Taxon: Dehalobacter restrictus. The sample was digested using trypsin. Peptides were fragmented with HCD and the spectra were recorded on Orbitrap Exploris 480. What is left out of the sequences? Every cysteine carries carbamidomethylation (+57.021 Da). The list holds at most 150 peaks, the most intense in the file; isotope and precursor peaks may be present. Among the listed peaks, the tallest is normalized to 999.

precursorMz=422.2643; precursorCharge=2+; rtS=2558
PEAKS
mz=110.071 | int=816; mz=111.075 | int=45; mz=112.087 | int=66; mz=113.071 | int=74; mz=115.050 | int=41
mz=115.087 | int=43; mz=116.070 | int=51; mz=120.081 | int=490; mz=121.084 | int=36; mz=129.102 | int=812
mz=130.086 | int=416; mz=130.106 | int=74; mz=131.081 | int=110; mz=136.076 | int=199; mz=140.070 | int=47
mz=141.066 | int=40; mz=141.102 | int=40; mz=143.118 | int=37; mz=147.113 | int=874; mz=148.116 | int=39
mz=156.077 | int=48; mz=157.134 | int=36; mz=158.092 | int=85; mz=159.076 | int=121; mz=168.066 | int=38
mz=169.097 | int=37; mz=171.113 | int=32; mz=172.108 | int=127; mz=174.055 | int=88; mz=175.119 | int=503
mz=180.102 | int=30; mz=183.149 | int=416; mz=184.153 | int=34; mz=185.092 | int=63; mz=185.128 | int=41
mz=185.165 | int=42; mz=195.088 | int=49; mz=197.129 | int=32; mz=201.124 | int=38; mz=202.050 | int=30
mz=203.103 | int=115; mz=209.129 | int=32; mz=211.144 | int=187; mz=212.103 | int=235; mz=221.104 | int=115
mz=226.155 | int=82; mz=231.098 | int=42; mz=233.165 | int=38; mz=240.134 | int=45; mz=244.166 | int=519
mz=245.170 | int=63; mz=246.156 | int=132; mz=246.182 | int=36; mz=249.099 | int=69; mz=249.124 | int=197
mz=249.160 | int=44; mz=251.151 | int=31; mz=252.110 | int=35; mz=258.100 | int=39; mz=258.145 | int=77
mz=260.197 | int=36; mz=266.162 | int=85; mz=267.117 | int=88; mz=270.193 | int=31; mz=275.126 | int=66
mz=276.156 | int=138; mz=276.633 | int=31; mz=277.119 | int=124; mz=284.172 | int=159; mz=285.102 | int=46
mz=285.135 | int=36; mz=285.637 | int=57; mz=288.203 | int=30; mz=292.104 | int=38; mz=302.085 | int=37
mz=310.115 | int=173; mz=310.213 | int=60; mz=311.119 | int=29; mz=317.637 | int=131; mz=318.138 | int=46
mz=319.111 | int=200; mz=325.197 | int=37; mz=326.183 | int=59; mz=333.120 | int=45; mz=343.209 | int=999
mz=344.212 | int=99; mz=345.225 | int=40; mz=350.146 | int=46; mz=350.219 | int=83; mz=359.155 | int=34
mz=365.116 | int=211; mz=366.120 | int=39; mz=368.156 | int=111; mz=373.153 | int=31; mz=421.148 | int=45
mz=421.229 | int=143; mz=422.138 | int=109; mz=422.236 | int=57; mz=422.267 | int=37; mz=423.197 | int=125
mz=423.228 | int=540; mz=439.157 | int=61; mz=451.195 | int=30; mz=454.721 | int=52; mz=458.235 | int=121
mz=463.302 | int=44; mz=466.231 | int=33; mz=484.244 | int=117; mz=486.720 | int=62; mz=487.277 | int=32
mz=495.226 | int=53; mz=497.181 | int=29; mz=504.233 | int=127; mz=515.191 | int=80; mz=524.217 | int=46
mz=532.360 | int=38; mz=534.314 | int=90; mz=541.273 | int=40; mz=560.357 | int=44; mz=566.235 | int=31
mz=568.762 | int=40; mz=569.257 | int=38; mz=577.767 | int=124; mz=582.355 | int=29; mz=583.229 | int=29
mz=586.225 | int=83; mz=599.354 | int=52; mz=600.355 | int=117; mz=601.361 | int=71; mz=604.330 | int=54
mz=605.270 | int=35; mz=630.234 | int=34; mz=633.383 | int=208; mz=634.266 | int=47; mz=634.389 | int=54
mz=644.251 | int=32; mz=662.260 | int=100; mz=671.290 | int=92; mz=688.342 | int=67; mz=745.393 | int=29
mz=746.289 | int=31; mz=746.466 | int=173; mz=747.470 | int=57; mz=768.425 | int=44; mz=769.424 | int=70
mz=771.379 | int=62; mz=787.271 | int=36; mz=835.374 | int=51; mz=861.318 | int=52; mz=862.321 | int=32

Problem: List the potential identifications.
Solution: PLVIHHK
Chance of being right: 95%

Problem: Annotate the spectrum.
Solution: y1 at 147.113 | Imm-H at 110.071 | y1-H2O at 129.102 | a2 at 183.149 | y1-NH3 at 130.086 | y5 at 633.383 | b2 at 211.144 | y6 at 746.466 | y2 at 284.172 | y4 at 534.314 | y2-H2O at 266.162 | internal VIH at 350.219 | y1-H2O 13C at 130.106 | b3 at 310.213 | y6 13C at 747.470 | y5 13C at 634.389 | Imm-H 13C at 111.075 | b5 at 560.357 | internal LVIH at 463.302 | y1 13C at 148.116 | a5 at 532.360 | parent^2+ at 422.267 | a2 13C at 184.153 | internal VIHH at 487.277

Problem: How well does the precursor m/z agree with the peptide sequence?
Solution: Referenced to the computed m/z of 422.2636, the error is +1.6 ppm.

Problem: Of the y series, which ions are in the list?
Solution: y1, y2, y4, y5 and y6.

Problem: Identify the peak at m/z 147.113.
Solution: m/z 147.113, ion y1, the last residue (K), charge 1+.